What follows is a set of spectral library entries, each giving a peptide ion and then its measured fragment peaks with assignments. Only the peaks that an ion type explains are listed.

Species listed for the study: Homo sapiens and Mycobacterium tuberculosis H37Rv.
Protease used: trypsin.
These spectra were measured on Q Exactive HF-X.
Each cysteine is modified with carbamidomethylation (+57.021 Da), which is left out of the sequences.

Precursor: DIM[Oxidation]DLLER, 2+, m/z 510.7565
175.119 29 y1
201.123 100 a2
229.119 15 b2
304.160 10 y2
417.243 16 y3
478.757 10 p-CH4SO^2
530.327 15 y4
645.355 37 y5
728.393 33 y6-CH4SO
792.386 25 y6
Conf.: near certain

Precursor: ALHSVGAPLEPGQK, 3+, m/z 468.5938
101.071 9 imm(Q)
102.055 20 imm(E)
110.072 35 imm(H)
129.066 11 int GA
129.102 69 y1-H2O
130.086 22 y1-NH3
147.113 22 y1
155.082 8 int PG
183.149 24 int PL-CO
211.144 17 int PL
215.127 17 y4^2
225.098 10 int HS
228.134 8 int VGA
258.145 12 y2-NH3
275.171 8 y2
283.140 24 int PGQ
322.187 7 b3
332.192 13 y3
340.186 11 int PLE
367.203 21 b8^2
384.716 25 y7^2
409.219 11 b4
411.233 10 y8-H2O^2
429.245 100 y4
540.276 20 y5-H2O
558.288 20 y5
565.309 23 b6
608.349 14 a7
618.336 11 b7-H2O
636.346 66 b7
671.372 20 y6
768.426 17 y7
Conf.: near certain

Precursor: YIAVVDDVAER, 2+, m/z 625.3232
102.055 6 imm(E)
136.076 73 imm(Y)
175.119 17 y1
249.159 97 a2
277.154 45 b2
348.192 26 b3
474.266 19 y4
589.292 23 y5
704.320 30 y6
785.372 5 y7-H2O
803.389 47 y7
902.456 36 y8
973.494 100 y9
1086.577 5 y10
Conf.: near certain